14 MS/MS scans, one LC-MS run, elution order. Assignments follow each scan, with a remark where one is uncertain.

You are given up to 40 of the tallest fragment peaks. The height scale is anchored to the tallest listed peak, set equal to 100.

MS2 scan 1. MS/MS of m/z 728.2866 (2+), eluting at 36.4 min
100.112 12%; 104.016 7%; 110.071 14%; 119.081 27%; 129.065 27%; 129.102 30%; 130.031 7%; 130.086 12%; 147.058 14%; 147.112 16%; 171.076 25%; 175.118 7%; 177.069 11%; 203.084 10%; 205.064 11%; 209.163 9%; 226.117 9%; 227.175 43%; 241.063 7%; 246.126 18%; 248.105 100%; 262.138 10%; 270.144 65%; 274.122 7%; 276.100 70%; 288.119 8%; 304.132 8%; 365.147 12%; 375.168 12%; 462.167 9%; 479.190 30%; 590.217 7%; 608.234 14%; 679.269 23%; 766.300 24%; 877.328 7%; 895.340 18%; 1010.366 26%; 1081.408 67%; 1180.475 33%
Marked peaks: 129.10 is y_1-H2O | 130.09 is y_1-NH3 | 147.11 is y_1 | 246.13 is C[Propionamide]V-CO internal | 248.11 is a_2 | 262.14 is y_2 | 274.12 is C[Propionamide]V internal | 276.10 is b_2 | 288.12 is ESA internal | 365.15 is y_3 | 375.17 is b_3 | 462.17 is y_4-NH3 | 479.19 is y_4 | 590.22 is y_5-H2O | 608.23 is y_5 | 679.27 is y_6 | 766.30 is y_7 | 877.33 is y_8-H2O | 895.34 is y_8 | 1010.37 is y_9 | 1081.41 is y_10 | 1180.48 is y_11
Assignment: TC[Propionamide]VADESAENCDK
ID confidence: 0.75
Lower-ranked matches: n/a
Observed mass: 1454.559 Da

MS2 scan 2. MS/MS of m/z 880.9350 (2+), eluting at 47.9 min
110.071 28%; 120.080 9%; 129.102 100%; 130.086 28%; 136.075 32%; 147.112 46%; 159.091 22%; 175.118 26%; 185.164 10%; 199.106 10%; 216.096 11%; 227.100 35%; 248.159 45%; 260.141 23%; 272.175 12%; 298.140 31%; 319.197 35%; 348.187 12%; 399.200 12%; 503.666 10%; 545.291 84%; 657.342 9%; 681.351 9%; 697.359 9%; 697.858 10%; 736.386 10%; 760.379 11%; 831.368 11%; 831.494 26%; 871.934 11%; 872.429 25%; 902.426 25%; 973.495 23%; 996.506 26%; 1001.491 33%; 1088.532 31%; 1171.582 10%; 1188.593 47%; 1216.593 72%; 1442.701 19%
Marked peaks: 129.10 is y_1-H2O | 130.09 is y_1-NH3 | 147.11 is y_1 | 159.09 is imm(W) | 199.11 is PE-CO internal | 216.10 is SQ internal | 227.10 is PE internal | 248.16 is y_2 | 298.14 is PEA internal | 319.20 is y_3 | 545.29 is y_5 | 657.34 is b_5 | 760.38 is y_7 | 871.93 is precursor-H2O^2 | 872.43 is precursor-NH3^2 | 902.43 is b_7 | 973.50 is a_8 | 1001.49 is b_8 | 1088.53 is b_9 | 1188.59 is a_10 | 1216.59 is b_10
Assignment: RSVQWC[Propionamide]AVSQPEATK
ID confidence: 0.75
Lower-ranked matches: n/a
Observed mass: 1759.855 Da

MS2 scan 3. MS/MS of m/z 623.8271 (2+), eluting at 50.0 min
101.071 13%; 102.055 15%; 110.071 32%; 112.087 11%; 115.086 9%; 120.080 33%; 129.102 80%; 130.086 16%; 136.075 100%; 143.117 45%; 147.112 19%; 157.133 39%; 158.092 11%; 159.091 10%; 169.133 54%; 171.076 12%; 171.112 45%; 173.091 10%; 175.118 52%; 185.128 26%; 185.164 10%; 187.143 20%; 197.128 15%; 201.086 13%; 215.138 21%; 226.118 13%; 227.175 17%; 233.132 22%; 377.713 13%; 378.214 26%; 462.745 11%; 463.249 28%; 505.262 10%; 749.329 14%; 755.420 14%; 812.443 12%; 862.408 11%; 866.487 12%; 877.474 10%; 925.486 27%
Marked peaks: 102.06 is imm(E) | 143.12 is a_2 | 171.11 is b_2 | 201.09 is y_2-H2O | 505.26 is y_5 | 749.33 is y_7 | 862.41 is y_8
Assignment: AVLTIDEKGTEA
ID confidence: 0.85
Lower-ranked matches: n/a
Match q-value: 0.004
Observed mass: 1245.640 Da
Order taken from the database: A1-V2, L3-T4, D6-E7, K8-A12

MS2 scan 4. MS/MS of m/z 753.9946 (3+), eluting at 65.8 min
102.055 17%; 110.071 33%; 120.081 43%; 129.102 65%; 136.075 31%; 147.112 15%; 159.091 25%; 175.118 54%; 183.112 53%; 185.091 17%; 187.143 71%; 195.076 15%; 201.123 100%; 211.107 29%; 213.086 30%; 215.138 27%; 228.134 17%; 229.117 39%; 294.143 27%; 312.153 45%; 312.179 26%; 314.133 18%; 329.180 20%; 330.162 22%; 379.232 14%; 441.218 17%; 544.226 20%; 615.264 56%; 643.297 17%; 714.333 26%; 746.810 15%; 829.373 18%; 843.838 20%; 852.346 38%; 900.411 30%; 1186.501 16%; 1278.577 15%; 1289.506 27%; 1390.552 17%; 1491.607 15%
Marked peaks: 102.06 is a_1 | 110.07 is imm(H) | 159.09 is imm(W) | 175.12 is y_1 | 185.09 is PD-CO internal | 187.14 is TI-CO internal | 201.12 is a_2 | 211.11 is b_2-H2O | 213.09 is PD internal | 215.14 is TI internal | 228.13 is IN internal | 229.12 is b_2 | 312.15 is b_3-H2O | 312.18 is y_2 | 314.13 is PDT internal | 329.18 is TIN internal | 330.16 is b_3 | 441.22 is y_3 | 615.26 is y_4 | 714.33 is y_5 | 843.84 is y_14-NH3^2 | 852.35 is y_14^2 | 900.41 is y_6 | 1186.50 is y_9 | 1289.51 is y_10 | 1390.55 is y_11 | 1491.61 is y_12
Assignment: EVTINPDTTCGNDWVC[Propionamide]EHR
ID confidence: 0.75
Lower-ranked matches: n/a
Observed mass: 2258.962 Da

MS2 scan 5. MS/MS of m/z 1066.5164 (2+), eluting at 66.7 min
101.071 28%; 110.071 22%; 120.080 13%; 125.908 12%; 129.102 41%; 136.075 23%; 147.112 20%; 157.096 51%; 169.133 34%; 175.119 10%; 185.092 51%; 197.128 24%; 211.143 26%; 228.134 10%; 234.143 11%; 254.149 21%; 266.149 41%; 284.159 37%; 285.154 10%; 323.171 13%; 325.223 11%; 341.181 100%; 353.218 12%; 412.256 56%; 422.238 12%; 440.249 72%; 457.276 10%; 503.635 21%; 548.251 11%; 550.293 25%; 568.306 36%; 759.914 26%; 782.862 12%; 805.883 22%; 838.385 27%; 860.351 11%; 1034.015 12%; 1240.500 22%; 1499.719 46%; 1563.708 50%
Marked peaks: 101.07 is imm(Q) | 110.07 is imm(H) | 120.08 is imm(F) | 129.10 is y_1-H2O | 147.11 is y_1 | 157.10 is a_2 | 169.13 is PV-CO internal | 185.09 is b_2 | 197.13 is PV internal | 211.14 is PI internal | 228.13 is VQ internal | 234.14 is y_2 | 254.15 is PVG internal | 266.15 is b_3-H2O | 284.16 is b_3 | 285.15 is GVQ internal | 323.17 is b_4-H2O | 341.18 is b_4 | 353.22 is PVGV internal | 412.26 is a_5 | 422.24 is b_5-H2O | 440.25 is b_5 | 548.25 is y_6-CH4SO | 550.29 is b_6-H2O | 568.31 is b_6 | 860.35 is y_8 | 1034.02 is precursor-CH4SO^2 | 1240.50 is y_11 | 1499.72 is y_14-CH4SO | 1563.71 is y_14
Assignment: SPVGVQPILNEHTFCAGM[Oxidation]SK as its M+1 isotope
ID confidence: 0.90
Lower-ranked matches: n/a
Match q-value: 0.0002
From protein: Haptoglobin (HP, P00738)
Observed mass: 2131.018 Da (M+1 peak)
Order taken from the database: S1-P2, P7-L9, N10-H12, T13-M18

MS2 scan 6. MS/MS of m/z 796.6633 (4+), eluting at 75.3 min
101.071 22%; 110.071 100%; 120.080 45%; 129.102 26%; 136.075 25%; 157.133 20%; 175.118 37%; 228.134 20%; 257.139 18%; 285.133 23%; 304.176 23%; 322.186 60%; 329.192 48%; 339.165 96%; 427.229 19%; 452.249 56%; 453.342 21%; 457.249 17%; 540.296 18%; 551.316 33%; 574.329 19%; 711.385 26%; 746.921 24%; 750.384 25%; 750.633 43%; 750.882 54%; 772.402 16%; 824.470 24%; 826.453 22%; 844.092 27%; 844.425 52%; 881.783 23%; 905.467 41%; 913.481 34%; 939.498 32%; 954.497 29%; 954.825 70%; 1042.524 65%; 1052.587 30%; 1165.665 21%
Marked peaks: 101.07 is imm(Q) | 110.07 is imm(H) | 120.08 is imm(F) | 136.08 is imm(Y) | 157.13 is a_2 | 175.12 is y_1 | 304.18 is b_3-H2O | 322.19 is b_3 | 540.30 is b_5 | 746.92 is y_11^2 | 750.38 is y_24^4 | 750.63 is y_24^4 M+1 | 750.88 is y_24^4 M+2 | 844.09 is y_20^3 | 844.43 is y_20^3 M+1 | 881.78 is y_21^3 | 905.47 is y_22^3 | 954.50 is y_23^3 | 954.83 is y_23^3 M+1
Assignment: ALHFAISEYNKATEDEYYRRPLQVLR as its M+1 isotope
ID confidence: 0.60
Lower-ranked matches: n/a
Observed mass: 3182.624 Da (M+1 peak)

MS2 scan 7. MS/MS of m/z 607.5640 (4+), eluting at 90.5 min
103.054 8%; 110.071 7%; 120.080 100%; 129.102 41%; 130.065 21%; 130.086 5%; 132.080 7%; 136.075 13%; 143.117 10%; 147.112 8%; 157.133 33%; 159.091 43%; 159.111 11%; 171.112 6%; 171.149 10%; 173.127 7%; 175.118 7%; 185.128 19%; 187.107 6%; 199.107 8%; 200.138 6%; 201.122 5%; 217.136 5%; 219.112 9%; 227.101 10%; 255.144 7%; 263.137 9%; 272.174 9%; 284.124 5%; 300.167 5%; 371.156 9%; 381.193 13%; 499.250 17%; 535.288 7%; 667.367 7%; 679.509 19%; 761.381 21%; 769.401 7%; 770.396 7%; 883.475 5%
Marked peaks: 110.07 is imm(H) | 120.08 is imm(F) | 157.13 is a_2 | 159.09 is imm(W) | 185.13 is b_2 | 199.11 is PE-CO internal | 227.10 is PE internal | 263.14 is y_2 | 284.12 is PEG internal | 371.16 is PEGS internal | 381.19 is y_7^2 | 499.25 is PEGSK internal | 535.29 is y_5 | 667.37 is b_12^2 | 761.38 is y_7
Assignment: AILDKLHNLNSNWFPEGSKPF
ID confidence: 0.85
Lower-ranked matches: n/a
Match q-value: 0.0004
From protein: Alpha-amylase 1A (AMY1A, P0DUB6)
Observed mass: 2426.227 Da
Order taken from the database: A1-I2, L3-N12, W13-F14, P15-E16, G17-K19, P20-F21

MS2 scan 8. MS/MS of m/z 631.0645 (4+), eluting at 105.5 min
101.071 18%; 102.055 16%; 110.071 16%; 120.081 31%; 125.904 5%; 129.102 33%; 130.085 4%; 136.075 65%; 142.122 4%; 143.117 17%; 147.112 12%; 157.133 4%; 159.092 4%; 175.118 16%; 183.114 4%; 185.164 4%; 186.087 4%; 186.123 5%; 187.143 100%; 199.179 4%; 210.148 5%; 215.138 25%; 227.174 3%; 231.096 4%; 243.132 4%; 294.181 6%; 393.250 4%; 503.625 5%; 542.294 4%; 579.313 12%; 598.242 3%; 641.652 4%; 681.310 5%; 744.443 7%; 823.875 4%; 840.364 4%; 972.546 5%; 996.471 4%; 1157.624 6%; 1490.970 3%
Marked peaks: 101.07 is imm(Q) | 102.06 is imm(E) | 110.07 is imm(H) | 120.08 is imm(F) | 129.10 is y_1-H2O | 130.09 is y_1-NH3 | 136.08 is imm(Y) | 147.11 is y_1 | 186.09 is GQ internal | 186.12 is GK internal | 187.14 is a_2 | 199.18 is LL-CO internal | 215.14 is b_2 | 227.17 is LL internal | 243.13 is LE internal | 294.18 is y_2 | 393.25 is y_3 | 542.29 is y_9-NH3^2 | 579.31 is y_10^2 | 744.44 is y_6 | 972.55 is y_8 | 1157.62 is y_10
Assignment: TLEEGKGDLEEYGQDLLHTVFK
ID confidence: 0.90
Lower-ranked matches: n/a
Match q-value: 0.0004
From protein: Nicotinamide phosphoribosyltransferase (NAMPT, P43490)
Observed mass: 2520.229 Da
Order taken from the database: T1-L2, E3-Y12, G13-Q14, D15-L16, L17-T19

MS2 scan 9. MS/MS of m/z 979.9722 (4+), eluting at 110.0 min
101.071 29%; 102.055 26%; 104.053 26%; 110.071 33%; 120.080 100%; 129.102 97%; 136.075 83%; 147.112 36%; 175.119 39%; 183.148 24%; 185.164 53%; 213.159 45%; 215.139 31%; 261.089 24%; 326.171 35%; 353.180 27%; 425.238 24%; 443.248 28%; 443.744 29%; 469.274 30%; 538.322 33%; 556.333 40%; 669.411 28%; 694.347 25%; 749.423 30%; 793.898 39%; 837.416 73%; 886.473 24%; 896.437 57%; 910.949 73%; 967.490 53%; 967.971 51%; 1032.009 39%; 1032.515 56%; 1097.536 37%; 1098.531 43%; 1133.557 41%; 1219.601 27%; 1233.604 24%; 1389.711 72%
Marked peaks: 101.07 is imm(Q) | 102.06 is imm(E) | 104.05 is imm(M) | 120.08 is imm(F) | 129.10 is y_1-H2O | 136.08 is imm(Y) | 147.11 is y_1 | 185.16 is a_2 | 213.16 is b_2 | 215.14 is TL internal | 261.09 is ME internal | 425.24 is b_4-H2O | 443.25 is b_4 | 538.32 is b_5-H2O | 556.33 is b_5 | 669.41 is b_6 | 793.90 is y_14^2 | 837.42 is y_15^2 | 910.95 is y_16^2 | 967.49 is y_17^2 | 1032.01 is y_18^2 | 1032.52 is y_18^2 M+1 | 1097.54 is y_19^2
Assignment: VIETLLMDTPSSYEAAMELFSPDQDMREAGAQLKK as its M+2 isotope
ID confidence: 0.90
Lower-ranked matches: n/a
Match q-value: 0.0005
From protein: Uteroglobin (SCGB1A1, P11684)
Observed mass: 3915.860 Da (M+2 peak)
Order taken from the database: V1-I2, E3-T4, M7-A16, P22-K34

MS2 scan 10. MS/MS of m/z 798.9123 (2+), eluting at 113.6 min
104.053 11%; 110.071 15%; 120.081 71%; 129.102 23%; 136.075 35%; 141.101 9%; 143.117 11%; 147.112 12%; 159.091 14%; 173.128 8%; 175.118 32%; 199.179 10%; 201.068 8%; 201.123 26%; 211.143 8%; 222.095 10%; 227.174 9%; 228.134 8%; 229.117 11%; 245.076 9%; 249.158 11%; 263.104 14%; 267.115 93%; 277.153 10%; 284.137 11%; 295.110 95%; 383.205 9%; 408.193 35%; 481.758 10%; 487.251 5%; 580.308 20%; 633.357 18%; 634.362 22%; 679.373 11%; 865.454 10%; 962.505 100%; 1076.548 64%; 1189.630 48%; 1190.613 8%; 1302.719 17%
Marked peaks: 104.05 is imm(M) | 136.08 is imm(Y) | 159.09 is imm(W) | 175.12 is y_1 | 199.18 is II-CO internal | 227.17 is II internal | 228.13 is IN internal | 249.16 is YI-CO internal | 267.12 is a_2 | 277.15 is YI internal | 284.14 is PW internal | 295.11 is b_2 | 383.21 is PWV internal | 408.19 is b_3 | 481.76 is y_7^2 | 580.31 is y_4 | 679.37 is y_5 | 865.45 is y_6 | 962.51 is y_7 | 1076.55 is y_8 | 1189.63 is y_9 | 1302.72 is y_10
Assignment: MYIINPWVYLER
ID confidence: 0.99
Lower-ranked matches: n/a
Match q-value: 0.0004
From protein: Protein LEG1 homolog (LEG1, Q6P5S2)
Observed mass: 1595.810 Da
Order taken from the database: M1-Y2, Y9-E11

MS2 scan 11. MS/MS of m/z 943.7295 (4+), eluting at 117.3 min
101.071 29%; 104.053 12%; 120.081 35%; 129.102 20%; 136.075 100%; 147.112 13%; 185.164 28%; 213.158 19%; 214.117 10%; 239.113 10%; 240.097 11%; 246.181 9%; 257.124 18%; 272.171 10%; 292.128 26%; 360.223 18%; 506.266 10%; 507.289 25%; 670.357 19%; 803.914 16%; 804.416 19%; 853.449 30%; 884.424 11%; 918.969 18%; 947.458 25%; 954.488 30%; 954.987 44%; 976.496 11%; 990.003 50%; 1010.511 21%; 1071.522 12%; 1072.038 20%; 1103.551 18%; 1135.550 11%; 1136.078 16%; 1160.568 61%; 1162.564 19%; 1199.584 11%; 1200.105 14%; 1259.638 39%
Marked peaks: 101.07 is imm(Q) | 104.05 is imm(M) | 120.08 is imm(F) | 129.10 is y_1-H2O | 136.08 is imm(Y) | 147.11 is y_1 | 185.16 is a_2 | 213.16 is b_2 | 214.12 is VN internal | 246.18 is y_2 | 257.12 is QQ internal | 292.13 is YQ internal | 360.22 is y_3 | 507.29 is y_4 | 670.36 is y_5 | 803.91 is b_13^2 | 804.42 is b_13^2 M+1 | 853.45 is b_14^2 | 918.97 is b_15^2 | 947.46 is y_7 | 954.49 is b_16^2 | 954.99 is b_16^2 M+1 | 990.00 is b_17^2 | 1071.52 is b_18^2 | 1103.55 is y_9 | 1135.55 is b_19^2 | 1160.57 is y_10 | 1199.58 is b_20^2 | 1259.64 is y_11
Assignment: VINKDEYYSRPLQVMAAYQQIVGGVNYYFNVK as its M+2 isotope
ID confidence: 0.98
Lower-ranked matches: n/a
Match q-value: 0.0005
From protein: Cystatin-D (CST5, P28325)
Observed mass: 3770.889 Da (M+2 peak)
Order taken from the database: V1-I2, N3-Q13, G24-V25, N26-Y27

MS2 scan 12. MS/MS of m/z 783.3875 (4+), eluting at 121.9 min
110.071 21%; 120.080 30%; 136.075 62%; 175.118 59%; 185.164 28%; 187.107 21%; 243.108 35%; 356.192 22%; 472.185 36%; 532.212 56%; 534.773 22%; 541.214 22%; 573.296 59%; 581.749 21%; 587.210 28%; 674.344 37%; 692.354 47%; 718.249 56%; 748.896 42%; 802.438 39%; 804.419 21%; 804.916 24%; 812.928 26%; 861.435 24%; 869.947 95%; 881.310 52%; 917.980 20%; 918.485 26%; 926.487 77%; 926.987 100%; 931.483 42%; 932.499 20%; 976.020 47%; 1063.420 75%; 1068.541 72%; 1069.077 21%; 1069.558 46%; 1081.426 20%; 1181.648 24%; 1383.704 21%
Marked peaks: 110.07 is imm(H) | 136.08 is imm(Y) | 175.12 is y_1 | 187.11 is SV internal | 243.11 is NQ internal | 356.19 is LNQ internal | 472.19 is PC[Propionamide]AE internal | 534.77 is y_9^2 | 573.30 is y_5 | 587.21 is PC[Propionamide]AED internal | 674.34 is y_6 | 692.35 is y_12^2 | 718.25 is b_6 | 748.90 is y_13^2 | 802.44 is y_7 | 804.42 is y_14-NH3^2 | 804.92 is y_14-NH3^2 M+1 | 812.93 is y_14^2 | 861.44 is y_15-NH3^2 | 869.95 is y_15^2 | 881.31 is b_7 | 917.98 is y_16-NH3^2 | 918.49 is y_16-NH3^2 M+1 | 926.49 is y_16^2 | 926.99 is y_16^2 M+1 | 931.48 is y_8 | 976.02 is y_17^2 | 1063.42 is b_9-H2O | 1068.54 is y_9 | 1069.08 is y_19^2 | 1081.43 is b_9 | 1383.70 is y_12
Assignment: MPC[Propionamide]AEDYLSVVLNQLCVLHEKTPVSDR
ID confidence: 0.60
Lower-ranked matches: n/a
Observed mass: 3129.521 Da

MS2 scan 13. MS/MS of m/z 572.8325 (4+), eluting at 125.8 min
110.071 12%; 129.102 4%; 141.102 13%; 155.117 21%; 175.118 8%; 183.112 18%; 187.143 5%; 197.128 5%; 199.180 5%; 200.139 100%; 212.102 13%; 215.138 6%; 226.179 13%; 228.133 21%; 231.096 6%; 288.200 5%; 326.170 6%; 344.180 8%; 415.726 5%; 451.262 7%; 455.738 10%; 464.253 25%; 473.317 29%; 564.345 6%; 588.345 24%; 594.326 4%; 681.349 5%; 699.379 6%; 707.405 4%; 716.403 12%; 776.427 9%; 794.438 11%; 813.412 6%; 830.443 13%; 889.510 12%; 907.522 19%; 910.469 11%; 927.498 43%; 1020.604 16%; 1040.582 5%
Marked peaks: no ion series assigned
Assignment: no confident match
Observed mass: 2287.301 Da

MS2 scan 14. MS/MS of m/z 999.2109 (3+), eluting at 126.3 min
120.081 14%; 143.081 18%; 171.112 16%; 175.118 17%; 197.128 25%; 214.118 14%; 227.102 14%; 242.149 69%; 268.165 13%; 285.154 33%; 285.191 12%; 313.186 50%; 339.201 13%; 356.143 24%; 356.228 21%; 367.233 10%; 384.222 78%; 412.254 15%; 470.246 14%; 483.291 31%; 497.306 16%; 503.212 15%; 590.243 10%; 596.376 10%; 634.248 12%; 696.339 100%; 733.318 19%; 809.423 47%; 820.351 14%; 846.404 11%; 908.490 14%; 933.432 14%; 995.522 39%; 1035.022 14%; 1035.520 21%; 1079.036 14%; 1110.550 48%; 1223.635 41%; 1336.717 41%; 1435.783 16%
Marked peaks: 120.08 is imm(F) | 143.08 is b_2 | 242.15 is b_3 | 285.19 is a_4 | 313.19 is b_4 | 356.14 is PEE internal | 356.23 is a_5 | 384.22 is b_5 | 483.29 is b_6 | 503.21 is PEEF internal | 596.38 is b_7 | 634.25 is PEEFM internal | 733.32 is PEEFMV internal
Assignment: AAVAAVLSPEEFMVLLDSVLPESAHRLK as its M+3 isotope
ID confidence: 0.60
Lower-ranked matches: n/a
Observed mass: 2994.611 Da (M+3 peak)

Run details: Organisms in this study: Mycobacterium tuberculosis and Homo sapiens. The sample: extract: FASP tryptic digest. For digestion, trypsin was used. The instrument in this experiment was Q Exactive; ions were fragmented by HCD.